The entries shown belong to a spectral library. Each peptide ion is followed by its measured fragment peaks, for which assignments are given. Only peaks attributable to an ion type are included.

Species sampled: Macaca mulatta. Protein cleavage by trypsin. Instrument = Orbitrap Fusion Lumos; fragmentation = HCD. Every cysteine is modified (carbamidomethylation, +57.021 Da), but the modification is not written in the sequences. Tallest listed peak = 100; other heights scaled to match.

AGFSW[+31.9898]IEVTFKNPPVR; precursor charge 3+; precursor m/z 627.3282
175.119 18 y1
207.114 8 int(FS-CO)
235.108 13 int(FS)
276.133 15 b3
306.110 26 int(SW[+31.9898])
355.723 9 y6^2+
419.192 9 int(SW[+31.9898]I)
468.294 74 y4
479.778 11 y8^2+
529.307 10 y9^2+
548.235 8 int(SW[+31.9898]IE)
582.337 49 y5
584.643 12 y14^3+
584.829 10 y10-H2O^2+
593.833 29 y10^2+
650.378 37 y11^2+
710.430 25 y6
750.902 15 y12-NH3^2+
759.408 33 y12^2+
793.927 14 y13-H2O^2+
794.419 16 y13-NH3^2+
802.926 100 y13^2+
857.506 23 y7
876.463 17 y14^2+
904.974 28 y15^2+
958.550 56 y8
1057.622 26 y9
1186.658 30 y10
1299.743 9 y11
Match confidence: very likely